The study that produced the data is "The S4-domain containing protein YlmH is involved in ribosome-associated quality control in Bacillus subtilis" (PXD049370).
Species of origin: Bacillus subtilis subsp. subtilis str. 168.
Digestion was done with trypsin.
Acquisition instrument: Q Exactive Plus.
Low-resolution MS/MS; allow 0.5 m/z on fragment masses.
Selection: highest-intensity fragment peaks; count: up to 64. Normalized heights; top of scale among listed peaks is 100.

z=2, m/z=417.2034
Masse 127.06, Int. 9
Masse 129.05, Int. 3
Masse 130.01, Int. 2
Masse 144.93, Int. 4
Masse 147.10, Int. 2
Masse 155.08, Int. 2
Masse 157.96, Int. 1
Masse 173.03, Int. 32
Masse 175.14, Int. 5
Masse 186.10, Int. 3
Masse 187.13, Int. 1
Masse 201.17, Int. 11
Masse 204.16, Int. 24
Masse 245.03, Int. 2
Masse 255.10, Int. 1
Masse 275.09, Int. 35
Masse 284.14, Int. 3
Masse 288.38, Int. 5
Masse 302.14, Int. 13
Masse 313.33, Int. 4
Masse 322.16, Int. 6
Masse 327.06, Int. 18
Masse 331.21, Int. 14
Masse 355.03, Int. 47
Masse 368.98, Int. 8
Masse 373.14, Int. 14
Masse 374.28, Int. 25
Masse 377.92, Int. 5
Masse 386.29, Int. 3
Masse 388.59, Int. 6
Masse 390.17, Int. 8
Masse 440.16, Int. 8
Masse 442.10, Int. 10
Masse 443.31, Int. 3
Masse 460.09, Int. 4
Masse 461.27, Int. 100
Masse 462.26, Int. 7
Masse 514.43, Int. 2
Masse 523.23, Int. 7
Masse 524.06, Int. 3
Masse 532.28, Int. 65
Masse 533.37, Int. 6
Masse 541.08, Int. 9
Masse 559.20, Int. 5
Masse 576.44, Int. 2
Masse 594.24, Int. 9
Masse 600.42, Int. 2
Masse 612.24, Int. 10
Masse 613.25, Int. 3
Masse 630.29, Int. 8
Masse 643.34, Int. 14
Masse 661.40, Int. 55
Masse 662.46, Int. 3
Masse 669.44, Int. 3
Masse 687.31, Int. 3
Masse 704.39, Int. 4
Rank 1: GDEASVAGK
Conf.: confident
Theoretical neutral mass: 832.3927 Da
Backbone bonds with an ion: 7 of 8
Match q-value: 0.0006
From protein: Ribonuclease J1 (rnjA, Q45493)
Location: 426-434
Organism: Bacillus subtilis
Neutral mass: 832.392 Da
Peaks accounted for: [(461.27, "y5"), (532.28, "y6"), (661.40, "y7"), (275.09, "y3"), (173.03, "b2"), (374.28, "y4"), (204.16, "y2"), (373.14, "b4"), (643.34, "y7-H2O"), (331.21, "y7++"), (302.14, "b3"), (612.24, "b7-H2O"), (442.10, "b5-H2O"), (630.29, "b7"), (462.26, "y5 iso1"), (533.37, "y6 iso1"), (559.20, "b6"), (460.09, "b5"), (186.10, "y2-H2O"), (284.14, "b3-H2O"), (662.46, "y7 iso1"), (613.25, "b7-H2O iso1"), (687.31, "b8"), (147.10, "y1"), (155.08, "b2-H2O")]